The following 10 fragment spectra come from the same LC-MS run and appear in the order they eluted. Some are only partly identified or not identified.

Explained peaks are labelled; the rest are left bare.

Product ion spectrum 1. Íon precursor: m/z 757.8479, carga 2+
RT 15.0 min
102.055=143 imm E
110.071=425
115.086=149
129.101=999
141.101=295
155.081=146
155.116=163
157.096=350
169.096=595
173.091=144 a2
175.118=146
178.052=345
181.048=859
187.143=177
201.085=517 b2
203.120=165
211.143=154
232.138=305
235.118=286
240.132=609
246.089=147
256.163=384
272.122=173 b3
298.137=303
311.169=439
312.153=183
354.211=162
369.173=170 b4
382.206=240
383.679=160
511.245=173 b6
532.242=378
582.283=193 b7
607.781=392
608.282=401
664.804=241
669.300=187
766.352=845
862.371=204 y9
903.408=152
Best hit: AEAPAAAAPAESTGTEA (90%)
Matched intensity: 14%
Species: Streptomyces coelicolor

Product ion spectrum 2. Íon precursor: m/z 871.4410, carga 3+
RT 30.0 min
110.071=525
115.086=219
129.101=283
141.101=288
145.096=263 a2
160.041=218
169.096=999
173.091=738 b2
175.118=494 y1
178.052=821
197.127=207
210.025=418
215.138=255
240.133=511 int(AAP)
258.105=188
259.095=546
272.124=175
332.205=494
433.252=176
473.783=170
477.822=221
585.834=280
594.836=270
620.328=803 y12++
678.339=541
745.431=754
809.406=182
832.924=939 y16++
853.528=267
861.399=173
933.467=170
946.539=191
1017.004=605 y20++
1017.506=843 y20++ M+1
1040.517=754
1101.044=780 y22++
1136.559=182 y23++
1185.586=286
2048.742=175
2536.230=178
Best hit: TAAPAPAPAAEPQAEPPAPSGGRFTPR (90%)
Matched intensity: 37%
Species: Streptomyces coelicolor

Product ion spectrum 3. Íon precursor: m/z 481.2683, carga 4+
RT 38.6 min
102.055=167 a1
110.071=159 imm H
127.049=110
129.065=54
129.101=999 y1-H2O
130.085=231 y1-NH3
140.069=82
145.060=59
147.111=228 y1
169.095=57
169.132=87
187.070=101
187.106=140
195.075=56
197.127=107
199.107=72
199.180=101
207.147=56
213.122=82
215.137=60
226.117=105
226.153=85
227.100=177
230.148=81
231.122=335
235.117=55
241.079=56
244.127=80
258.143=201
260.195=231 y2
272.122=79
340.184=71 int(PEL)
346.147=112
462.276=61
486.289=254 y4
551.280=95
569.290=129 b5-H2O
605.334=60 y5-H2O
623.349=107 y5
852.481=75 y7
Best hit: ETDKLAGELITKHPELK (90%)
Matched intensity: 50%
Species: Streptomyces coelicolor

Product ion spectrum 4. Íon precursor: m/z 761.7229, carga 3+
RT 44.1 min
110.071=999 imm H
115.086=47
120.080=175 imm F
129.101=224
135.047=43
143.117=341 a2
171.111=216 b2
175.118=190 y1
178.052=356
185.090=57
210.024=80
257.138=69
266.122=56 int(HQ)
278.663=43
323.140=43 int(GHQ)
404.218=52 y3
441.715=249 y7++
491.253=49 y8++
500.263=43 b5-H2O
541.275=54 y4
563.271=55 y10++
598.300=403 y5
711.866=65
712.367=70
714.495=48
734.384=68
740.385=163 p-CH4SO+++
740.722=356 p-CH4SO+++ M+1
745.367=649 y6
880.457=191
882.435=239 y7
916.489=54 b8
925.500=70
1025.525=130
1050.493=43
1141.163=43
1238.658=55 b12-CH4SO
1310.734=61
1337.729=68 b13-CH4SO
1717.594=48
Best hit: AVVTM[Oxidation]RELLESGVHFGHQTR (99%)
Matched intensity: 72%
Species: Streptomyces coelicolor

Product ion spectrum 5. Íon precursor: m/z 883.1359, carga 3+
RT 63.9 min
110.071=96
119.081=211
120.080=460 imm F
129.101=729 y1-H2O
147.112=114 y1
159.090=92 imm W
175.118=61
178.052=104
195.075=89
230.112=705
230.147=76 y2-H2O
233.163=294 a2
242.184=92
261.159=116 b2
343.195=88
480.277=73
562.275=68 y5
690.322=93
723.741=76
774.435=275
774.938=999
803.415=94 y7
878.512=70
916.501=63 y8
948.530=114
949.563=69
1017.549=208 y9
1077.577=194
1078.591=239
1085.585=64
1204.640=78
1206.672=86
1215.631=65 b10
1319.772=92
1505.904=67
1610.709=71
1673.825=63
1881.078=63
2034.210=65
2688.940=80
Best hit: FLEQQNKVLDTKWTLLQEQGTK (90%)
Matched intensity: 35%

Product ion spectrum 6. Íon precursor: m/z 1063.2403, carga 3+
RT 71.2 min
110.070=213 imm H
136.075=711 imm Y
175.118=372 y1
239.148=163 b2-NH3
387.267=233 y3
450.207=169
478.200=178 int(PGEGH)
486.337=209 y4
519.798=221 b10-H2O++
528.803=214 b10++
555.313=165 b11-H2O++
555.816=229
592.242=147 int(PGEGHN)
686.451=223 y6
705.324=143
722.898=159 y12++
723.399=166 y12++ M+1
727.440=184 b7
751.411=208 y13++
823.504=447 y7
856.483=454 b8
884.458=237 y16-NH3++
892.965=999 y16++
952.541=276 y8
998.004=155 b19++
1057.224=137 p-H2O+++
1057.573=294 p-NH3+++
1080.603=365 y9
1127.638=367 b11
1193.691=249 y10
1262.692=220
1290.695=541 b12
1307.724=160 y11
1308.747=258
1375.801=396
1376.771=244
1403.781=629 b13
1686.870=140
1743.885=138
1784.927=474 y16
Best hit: VRLTSGIEVTAYIPGEGHNLQEHSIVLVR (99%)
Matched intensity: 83%
Species: Streptomyces coelicolor

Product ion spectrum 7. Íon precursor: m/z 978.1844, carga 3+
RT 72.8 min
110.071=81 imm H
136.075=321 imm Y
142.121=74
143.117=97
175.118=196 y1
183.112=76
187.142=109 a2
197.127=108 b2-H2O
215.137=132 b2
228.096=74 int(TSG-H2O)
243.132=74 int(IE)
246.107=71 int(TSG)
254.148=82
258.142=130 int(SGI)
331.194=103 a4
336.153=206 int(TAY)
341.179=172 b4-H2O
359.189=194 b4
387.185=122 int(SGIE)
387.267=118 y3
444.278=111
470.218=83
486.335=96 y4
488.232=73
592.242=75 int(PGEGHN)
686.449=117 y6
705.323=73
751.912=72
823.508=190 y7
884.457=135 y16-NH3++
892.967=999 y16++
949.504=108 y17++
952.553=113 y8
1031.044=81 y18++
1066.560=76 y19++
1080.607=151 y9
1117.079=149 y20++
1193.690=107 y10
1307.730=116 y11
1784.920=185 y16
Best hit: LTSGIEVTAYIPGEGHNLQEHSIVLVR (98%)
Matched intensity: 87%
Species: Streptomyces coelicolor

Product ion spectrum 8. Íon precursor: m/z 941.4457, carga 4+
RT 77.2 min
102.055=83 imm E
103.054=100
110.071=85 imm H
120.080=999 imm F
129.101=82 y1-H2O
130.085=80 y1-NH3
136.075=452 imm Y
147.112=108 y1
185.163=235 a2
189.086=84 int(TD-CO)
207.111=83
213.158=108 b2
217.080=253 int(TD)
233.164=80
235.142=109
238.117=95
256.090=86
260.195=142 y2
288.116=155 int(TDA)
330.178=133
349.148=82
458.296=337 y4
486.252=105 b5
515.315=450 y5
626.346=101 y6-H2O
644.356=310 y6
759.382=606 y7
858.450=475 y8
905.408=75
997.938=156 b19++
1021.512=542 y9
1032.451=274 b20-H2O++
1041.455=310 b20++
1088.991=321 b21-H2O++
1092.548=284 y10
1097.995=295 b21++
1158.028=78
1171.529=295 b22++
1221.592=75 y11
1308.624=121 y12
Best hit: VLDSAIANAAHNYDHTDADSLFISEAYVDEGPTLK (99%)
Matched intensity: 90%
Species: Streptomyces coelicolor

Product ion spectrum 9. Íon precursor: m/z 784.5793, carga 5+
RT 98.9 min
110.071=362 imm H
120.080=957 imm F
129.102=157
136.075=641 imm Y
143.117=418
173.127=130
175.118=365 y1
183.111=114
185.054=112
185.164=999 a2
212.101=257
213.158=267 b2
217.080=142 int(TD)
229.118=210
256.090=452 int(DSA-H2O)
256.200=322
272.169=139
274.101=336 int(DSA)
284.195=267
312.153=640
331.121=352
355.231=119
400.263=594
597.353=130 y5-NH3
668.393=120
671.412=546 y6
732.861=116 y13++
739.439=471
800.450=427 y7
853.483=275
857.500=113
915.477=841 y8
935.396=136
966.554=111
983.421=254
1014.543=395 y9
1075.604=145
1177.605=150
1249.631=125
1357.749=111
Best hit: VLDSAIANAAHNYDHTDADSLFISEAYVDEGPTLKR (60%); alternatively something unlisted (40%)

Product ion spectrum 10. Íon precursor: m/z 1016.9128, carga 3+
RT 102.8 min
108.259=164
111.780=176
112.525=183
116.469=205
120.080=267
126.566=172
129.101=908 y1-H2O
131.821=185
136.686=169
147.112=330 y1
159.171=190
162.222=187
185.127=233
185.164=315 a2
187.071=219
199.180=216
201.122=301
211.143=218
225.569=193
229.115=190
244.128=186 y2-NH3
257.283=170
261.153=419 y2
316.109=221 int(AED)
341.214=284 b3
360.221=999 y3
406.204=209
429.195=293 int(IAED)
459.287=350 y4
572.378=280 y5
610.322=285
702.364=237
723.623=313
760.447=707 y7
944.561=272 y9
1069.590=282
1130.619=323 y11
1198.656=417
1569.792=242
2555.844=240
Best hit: VIQANASKPLLIIAEDLEGEALSTLVVNK (90%)
Matched intensity: 50%
Species: Streptomyces coelicolor

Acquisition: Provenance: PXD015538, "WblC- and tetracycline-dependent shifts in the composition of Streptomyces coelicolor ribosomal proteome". Material from Streptomyces coelicolor A3(2) was analysed. Conditions of this sample: strain: A3(2); material: 70S ribosome fraction; genotype: wild type; treatment: untreated. The protease here was trypsin. Fragmentation was carried out by HCD, with Q Exactive as the instrument.